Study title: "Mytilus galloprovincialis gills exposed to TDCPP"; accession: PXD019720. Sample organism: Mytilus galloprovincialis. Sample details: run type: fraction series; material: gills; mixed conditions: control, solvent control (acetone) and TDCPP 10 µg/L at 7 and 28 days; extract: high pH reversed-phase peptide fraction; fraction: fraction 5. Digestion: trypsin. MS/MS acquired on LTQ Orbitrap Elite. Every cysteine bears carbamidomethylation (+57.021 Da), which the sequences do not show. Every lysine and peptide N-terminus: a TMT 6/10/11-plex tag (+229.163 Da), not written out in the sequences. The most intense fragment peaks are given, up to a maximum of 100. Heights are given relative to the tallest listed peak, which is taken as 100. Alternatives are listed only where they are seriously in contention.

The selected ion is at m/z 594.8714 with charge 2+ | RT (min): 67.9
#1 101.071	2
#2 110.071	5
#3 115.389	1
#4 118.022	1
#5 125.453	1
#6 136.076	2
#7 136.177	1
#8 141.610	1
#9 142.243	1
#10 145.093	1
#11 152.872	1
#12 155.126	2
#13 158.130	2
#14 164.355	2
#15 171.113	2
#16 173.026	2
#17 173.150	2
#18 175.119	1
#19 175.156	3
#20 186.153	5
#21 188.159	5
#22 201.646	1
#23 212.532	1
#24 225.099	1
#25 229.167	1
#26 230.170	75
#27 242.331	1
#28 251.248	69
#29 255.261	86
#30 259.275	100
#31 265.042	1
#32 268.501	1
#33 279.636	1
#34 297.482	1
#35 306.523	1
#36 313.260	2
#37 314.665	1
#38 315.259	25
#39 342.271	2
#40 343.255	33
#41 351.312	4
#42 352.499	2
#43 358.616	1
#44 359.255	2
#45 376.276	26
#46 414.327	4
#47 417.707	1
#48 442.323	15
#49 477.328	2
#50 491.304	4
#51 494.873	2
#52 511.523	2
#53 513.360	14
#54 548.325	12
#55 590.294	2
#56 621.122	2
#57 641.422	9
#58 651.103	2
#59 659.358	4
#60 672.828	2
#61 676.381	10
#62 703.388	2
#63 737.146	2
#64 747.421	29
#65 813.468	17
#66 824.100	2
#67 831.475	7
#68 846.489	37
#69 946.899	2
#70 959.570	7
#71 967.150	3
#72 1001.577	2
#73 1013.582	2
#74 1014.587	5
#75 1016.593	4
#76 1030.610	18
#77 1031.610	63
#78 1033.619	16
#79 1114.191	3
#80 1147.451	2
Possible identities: {"IVAQGDK": "confident, 99%"}
Modifications: only the fixed ones; Calculated monoisotopic mass: 1187.7280 Da; Error: +0.2 ppm; Explained intensity: 40%; Backbone bonds with an ion: 6 of 6; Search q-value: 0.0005; Species: Mytilus galloprovincialis; Neutral mass: 1187.728 Da
Ion assignments: 376.276 -> y1; 491.304 -> y2; 548.325 -> y3; 676.381 -> y4; 747.421 -> y5; 846.489 -> y6; 343.255 -> b1; 442.323 -> b2; 513.360 -> b3; 641.422 -> b4; 813.468 -> b6; 659.358 -> y4-NH3; 315.259 -> a1; 414.327 -> a2; 101.071 -> immonium Q; 230.170 -> tag ion